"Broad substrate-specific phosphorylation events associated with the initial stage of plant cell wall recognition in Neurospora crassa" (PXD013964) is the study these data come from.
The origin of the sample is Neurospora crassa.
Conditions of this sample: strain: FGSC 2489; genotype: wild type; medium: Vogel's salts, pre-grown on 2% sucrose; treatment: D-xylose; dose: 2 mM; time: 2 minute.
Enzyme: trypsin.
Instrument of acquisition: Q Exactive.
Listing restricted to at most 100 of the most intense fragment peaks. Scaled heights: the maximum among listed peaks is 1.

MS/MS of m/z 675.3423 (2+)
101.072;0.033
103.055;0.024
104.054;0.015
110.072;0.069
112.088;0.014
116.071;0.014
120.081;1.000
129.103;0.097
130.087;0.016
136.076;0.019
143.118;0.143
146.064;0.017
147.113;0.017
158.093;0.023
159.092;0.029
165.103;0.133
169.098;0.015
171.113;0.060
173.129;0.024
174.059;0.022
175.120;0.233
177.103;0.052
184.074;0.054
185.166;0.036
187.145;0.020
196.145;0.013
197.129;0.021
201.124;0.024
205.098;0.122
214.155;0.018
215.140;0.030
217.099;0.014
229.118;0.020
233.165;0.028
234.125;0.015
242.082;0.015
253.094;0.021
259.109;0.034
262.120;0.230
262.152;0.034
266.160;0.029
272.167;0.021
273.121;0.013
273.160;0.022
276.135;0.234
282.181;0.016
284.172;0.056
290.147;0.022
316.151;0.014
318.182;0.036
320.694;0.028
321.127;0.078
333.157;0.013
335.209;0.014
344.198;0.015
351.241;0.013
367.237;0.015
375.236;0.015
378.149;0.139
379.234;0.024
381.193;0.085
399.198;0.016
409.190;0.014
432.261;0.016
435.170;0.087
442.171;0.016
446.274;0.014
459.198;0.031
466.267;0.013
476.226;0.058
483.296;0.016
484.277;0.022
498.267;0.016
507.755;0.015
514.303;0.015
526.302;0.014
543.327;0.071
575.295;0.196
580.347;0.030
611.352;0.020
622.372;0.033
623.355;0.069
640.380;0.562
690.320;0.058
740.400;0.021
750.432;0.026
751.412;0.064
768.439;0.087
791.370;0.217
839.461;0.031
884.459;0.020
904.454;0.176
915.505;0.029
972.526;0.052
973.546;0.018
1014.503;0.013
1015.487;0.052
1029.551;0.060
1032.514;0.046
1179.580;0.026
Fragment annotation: y1 +R = 175.120; y2 +S = 262.152; y3 +L = 375.236; y4 +A = 446.274; y5 +P = 543.327; y6 +P = 640.380; y6++ = 320.694; y7 +Q = 768.439; y8 +F = 915.505; y9 +G = 972.526; y10 +G = 1029.551; b1 +[Acetyl]-M = 174.059; b2 +F = 321.127; b3 +G = 378.149; b4 +G = 435.170; y1-NH3 = 158.093; y5-NH3 = 526.302; y6-H2O = 622.372; y6-NH3 = 623.355; y7-H2O = 750.432; y7-NH3 = 751.412; a1 = 146.064; PA internal = 169.098; LS-CO internal = 173.129; FG-CO internal = 177.103; LS internal = 201.124; FG internal = 205.098; FGG internal = 262.120; FQ internal = 276.135; PAL internal = 282.181; GFQ internal = 333.157; PPAL internal = 379.234; FGGF internal = 409.190; PPALS internal = 466.267; Q immonium = 101.072; M immonium = 104.054; R-NH3 immonium = 112.088; F immonium = 120.081
Putative peptide: [Acetyl]-MFGGFQPPALSR
Match probability: 0.90
Modifications: acetylation on the N-terminus
Formula: C62H92N16O16S
Theoretical neutral mass: 1348.6598 Da
Precursor error: +7.6 ppm
Explained intensity: 59%
Source protein: Outer mitochondrial membrane translocase 5 (tom5, Q7SG90)
Position in protein: 1-12
Protein's organism: Neurospora crassa
Observed mass: 1348.670 Da